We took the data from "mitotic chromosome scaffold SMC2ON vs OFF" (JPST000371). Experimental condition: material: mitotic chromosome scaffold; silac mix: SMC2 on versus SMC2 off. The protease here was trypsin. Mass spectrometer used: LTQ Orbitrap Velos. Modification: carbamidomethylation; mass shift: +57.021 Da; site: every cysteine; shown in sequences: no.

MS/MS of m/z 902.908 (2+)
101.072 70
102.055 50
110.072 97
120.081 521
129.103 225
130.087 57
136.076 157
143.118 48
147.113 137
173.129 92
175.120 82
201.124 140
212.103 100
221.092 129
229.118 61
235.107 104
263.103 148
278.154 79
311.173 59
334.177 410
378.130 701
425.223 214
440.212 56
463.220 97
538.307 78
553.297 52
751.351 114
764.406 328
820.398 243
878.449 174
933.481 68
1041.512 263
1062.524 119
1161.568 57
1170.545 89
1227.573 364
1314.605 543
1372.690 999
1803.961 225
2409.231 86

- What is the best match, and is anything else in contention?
  1) FDDLSGEYNPEIFMK [confident, 99%]

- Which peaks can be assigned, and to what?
  102.055 (imm. E), 120.081 (imm. F), 129.103 (y1-H2O), 130.087 (y1-NH3), 136.076 (imm. Y), 147.113 (y1), 173.129 (LS-CO internal), 201.124 (LS internal), 212.103 (NP internal), 229.118 (DL internal), 235.107 (a2), 263.103 (b2), 278.154 (y2), 378.130 (b3), 425.223 (y3), 538.307 (y4), 764.406 (y6), 878.449 (y7), 1041.512 (y8), 1170.545 (y9), 1227.573 (y10), 1314.605 (y11)

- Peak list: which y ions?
  y1, y2, y3, y4, y6, y7, y8, y9, y10 and y11.

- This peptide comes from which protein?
  rRNA biogenesis protein RRP36 (NPAS4, A0A8V0ZDL1), residues 99 to 113.

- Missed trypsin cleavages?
  No site was missed.